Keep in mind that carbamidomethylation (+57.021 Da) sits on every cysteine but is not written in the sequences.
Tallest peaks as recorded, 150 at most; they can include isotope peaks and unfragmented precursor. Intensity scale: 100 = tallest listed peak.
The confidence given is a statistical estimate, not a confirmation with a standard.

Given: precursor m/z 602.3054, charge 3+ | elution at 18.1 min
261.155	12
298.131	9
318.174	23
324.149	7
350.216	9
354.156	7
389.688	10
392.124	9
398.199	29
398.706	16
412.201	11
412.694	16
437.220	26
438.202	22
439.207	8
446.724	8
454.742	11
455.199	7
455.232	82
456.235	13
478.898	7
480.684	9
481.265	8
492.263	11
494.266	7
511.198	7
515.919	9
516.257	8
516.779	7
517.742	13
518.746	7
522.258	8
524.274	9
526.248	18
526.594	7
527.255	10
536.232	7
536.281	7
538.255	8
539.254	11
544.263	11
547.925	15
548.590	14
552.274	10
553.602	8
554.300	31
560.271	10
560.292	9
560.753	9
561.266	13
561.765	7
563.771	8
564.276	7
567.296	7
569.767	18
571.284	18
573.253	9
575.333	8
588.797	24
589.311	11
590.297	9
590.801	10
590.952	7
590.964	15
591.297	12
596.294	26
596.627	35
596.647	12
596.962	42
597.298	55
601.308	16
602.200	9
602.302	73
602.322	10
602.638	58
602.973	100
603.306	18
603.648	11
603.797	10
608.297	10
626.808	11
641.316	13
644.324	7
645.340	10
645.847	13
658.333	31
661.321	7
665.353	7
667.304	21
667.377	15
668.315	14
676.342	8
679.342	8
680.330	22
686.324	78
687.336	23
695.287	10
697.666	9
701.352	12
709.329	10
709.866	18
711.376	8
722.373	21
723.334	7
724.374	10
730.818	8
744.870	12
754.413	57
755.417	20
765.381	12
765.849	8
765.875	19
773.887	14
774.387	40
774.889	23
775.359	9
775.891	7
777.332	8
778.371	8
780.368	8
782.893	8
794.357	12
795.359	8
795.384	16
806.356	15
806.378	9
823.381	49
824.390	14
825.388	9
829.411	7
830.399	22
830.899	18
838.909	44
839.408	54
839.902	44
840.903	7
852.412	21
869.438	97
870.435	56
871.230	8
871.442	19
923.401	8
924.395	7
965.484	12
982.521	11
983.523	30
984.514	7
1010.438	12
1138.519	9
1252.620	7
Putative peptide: KEEELGHLDSLVHGNK, 99%
Calculated monoisotopic mass: 1803.9115 Da
Bond coverage: 14 of 15
Peak identities: 261.155 y2 +NK, 318.174 y3 +G, 455.232 y4 +H, 554.300 y5 +V, 667.377 y6 +L, 754.413 y7 +S, 869.438 y8 +D, 982.521 y9 +L, 560.292 y10^2 +H, 588.797 y11^2 +G, 645.340 y12^2 +L, 709.866 y13^2 +E, 774.387 y14^2 +E, 838.909 y15^2 +E, 686.324 b6, 823.381 b7 +H, 412.201 b7^2, 526.248 b9^2 +LD, 1138.519 b10 +S, 569.767 b10^2, 437.220 y4-H2O, 438.202 y4-NH3, 852.412 y8-NH3, 965.484 y9-NH3, 701.352 y13-NH3^2, 765.381 y14-H2O^2, 765.875 y14-NH3^2, 830.399 y15-NH3^2, 806.356 b7-NH3, 517.742 b9-NH3^2, 560.753 b10-H2O^2, 658.333 a6, 596.294 p-H2O^3, 596.627 p-NH3^3, 602.302 p^3, 350.216 int. LVH, 439.207 y4-NH3+i, 456.235 y4+i, 596.962 p-NH3^3+i, 597.298 p-NH3^3+2i, 602.638 p^3+i, 602.973 p^3+2i, 603.306 p^3+3i, 645.847 y12^2+i, 755.417 y7+i, 774.889 y14^2+i, 824.390 b7+i, 825.388 b7+2i, 830.899 y15-NH3^2+i, 839.408 y15^2+i, 870.435 y8+i, 871.442 y8+2i

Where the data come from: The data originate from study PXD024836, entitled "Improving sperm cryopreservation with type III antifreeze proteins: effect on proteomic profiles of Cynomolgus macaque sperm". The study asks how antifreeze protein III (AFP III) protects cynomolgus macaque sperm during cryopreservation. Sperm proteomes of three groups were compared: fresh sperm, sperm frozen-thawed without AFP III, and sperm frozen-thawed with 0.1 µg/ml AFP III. Experimental condition: organism: Macaca fascicularis; material: sperm. Enzyme: trypsin. The instrument in this experiment was timsTOF Pro.